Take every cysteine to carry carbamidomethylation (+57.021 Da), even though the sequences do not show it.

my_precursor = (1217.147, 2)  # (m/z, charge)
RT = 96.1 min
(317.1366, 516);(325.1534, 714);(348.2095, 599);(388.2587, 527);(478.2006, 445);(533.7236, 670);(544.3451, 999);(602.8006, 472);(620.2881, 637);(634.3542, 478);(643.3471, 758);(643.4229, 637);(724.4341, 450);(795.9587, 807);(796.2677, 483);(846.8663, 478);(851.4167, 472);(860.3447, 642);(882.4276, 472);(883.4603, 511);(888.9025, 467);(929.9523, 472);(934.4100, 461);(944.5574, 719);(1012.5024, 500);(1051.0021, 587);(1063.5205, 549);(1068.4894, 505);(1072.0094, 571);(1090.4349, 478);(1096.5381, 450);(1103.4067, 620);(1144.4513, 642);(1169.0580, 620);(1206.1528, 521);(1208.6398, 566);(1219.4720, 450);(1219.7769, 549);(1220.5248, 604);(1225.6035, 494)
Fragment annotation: 544.3451 is y5, 643.4229 is y6, 944.5574 is y9, 325.1534 is b3, 851.4167 is b16-H2O++, 1208.6398 is parent-NH3++
Top hit: [Gln->pyro-Glu]-QVNLSTSMNPIHLAETAVGLNLK
Confidence in the match: 0.60
Also possible: none of these (confidence 0.40)
Neutral mass: 2432.279 Da

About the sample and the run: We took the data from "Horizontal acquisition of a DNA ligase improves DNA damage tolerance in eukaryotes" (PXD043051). Species of origin: Adineta vaga. The sample: material: whole animal soluble protein extract. Proteins were cut into peptides with trypsin. The peptides were measured on timsTOF Pro.